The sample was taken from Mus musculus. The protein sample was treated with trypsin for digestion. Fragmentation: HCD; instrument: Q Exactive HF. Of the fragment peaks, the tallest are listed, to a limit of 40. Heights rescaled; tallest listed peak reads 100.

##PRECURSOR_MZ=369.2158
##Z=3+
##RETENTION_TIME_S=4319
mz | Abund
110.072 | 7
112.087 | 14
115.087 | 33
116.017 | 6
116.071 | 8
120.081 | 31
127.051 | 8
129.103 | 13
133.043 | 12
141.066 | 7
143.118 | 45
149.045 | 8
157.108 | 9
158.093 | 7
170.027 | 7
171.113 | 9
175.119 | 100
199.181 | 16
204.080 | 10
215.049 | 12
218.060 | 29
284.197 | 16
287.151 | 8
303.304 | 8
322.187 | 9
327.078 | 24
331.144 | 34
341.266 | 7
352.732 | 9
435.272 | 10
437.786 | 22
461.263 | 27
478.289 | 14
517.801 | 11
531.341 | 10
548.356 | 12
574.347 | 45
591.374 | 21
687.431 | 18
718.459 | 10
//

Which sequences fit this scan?
AC(+57.02)GLIIFRR (prob. 99%)

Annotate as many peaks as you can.
y1 (175.12), y3 (478.29), y4 (591.37), y5++ (352.73), y7++ (437.79), y8++ (517.80), y1-H2O (157.11), y1-NH3 (158.09), y3-NH3 (461.26), y4-NH3 (574.35), y5-NH3 (687.43), a2 (204.08), internal GL-CO (143.12), internal GL (171.11), internal C(+57.02)G (218.06), internal GLI (284.20), internal C(+57.02)GL (331.14), R-NH3 immonium (112.09), F immonium (120.08), C(cam) immonium (133.04)

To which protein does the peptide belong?
Bis(5'-nucleosyl)-tetraphosphatase [asymmetrical] (Nudt2, P56380), residues 5 to 13.

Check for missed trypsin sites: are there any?
The enzyme failed to cut after R8, giving a count of 1.

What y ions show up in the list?
y1, y3, y4, y5, y7 and y8.